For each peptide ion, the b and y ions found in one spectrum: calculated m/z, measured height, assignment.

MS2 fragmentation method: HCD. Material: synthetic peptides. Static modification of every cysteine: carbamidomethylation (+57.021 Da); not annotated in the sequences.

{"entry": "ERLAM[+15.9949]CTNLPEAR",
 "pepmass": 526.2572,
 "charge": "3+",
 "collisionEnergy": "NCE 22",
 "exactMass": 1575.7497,
 "msms": [[1105.513, 6, "b9"], [992.429, 13, "b8"], [960.457, 2, "y8"], [878.386, 2, "b7"], [800.426, 3, "y7"], [777.338, 3, "b6"], [699.378, 23, "y6"], [617.308, 8, "b5"], [585.336, 16, "y5"], [554.250, 8, "y9++"], [553.260, 48, "b9++"], [496.718, 25, "b8++"], [480.732, 3, "y8++"], [472.251, 100, "y4"], [470.272, 4, "b4"], [439.697, 8, "b7++"], [389.173, 3, "b6++"], [375.199, 2, "y3"], [309.157, 5, "b5++"], [293.171, 4, "y5++"], [286.151, 1, "b2"], [246.156, 5, "y2"], [236.629, 20, "y4++"], [175.119, 1, "y1"]]}

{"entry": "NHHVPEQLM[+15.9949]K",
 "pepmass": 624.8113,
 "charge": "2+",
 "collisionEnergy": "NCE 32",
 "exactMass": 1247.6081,
 "msms": [[1102.510, 2, "b9"], [997.514, 33, "y8"], [955.474, 6, "b8"], [860.455, 23, "y7"], [842.390, 5, "b7"], [761.386, 71, "y6"], [714.332, 3, "b6"], [567.790, 8, "y9++"], [551.759, 2, "b9++"], [535.291, 6, "y4"], [499.260, 9, "y8++"], [488.236, 33, "b4"], [478.241, 9, "b8++"], [421.699, 10, "b7++"], [407.232, 7, "y3"], [389.168, 39, "b3"], [294.148, 17, "y2"], [252.109, 100, "b2"], [147.113, 7, "y1"]]}

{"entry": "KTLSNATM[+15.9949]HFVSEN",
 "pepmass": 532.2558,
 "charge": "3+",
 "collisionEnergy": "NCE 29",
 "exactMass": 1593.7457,
 "msms": [[1000.488, 4, "b9"], [863.429, 4, "b8"], [731.853, 29, "b13++"], [716.394, 2, "b7"], [667.332, 28, "b12++"], [623.816, 55, "b11++"], [574.282, 56, "b10++"], [544.309, 4, "b5"], [500.748, 29, "b9++"], [430.266, 1, "b4"], [349.135, 6, "y3"], [343.234, 2, "b3"], [308.177, 2, "b6++"], [262.103, 3, "y2"], [230.150, 3, "b2"], [133.061, 100, "y1"]]}

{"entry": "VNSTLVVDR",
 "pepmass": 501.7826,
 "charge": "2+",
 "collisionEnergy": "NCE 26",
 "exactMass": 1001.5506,
 "msms": [[903.489, 27, "y8"], [789.446, 100, "y7"], [702.414, 32, "y6"], [601.367, 53, "y5"], [515.282, 4, "b5"], [488.283, 59, "y4"], [452.248, 3, "y8++"], [402.198, 2, "b4"], [389.214, 29, "y3"], [301.187, 1, "y5++"], [301.151, 11, "b3"], [290.146, 8, "y2"], [214.119, 55, "b2"], [175.119, 12, "y1"]]}

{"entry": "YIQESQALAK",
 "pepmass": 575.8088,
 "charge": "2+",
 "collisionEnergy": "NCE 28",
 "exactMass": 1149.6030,
 "msms": [[987.547, 6, "y9"], [874.463, 100, "y8"], [820.384, 2, "b7"], [746.404, 42, "y7"], [617.362, 22, "y6"], [534.256, 3, "b4"], [530.330, 4, "y5"], [494.277, 7, "y9++"], [437.735, 17, "y8++"], [405.213, 9, "b3"], [402.271, 9, "y4"], [331.234, 5, "y3"], [309.184, 2, "y6++"], [277.155, 25, "b2"], [218.150, 10, "y2"], [147.113, 6, "y1"]]}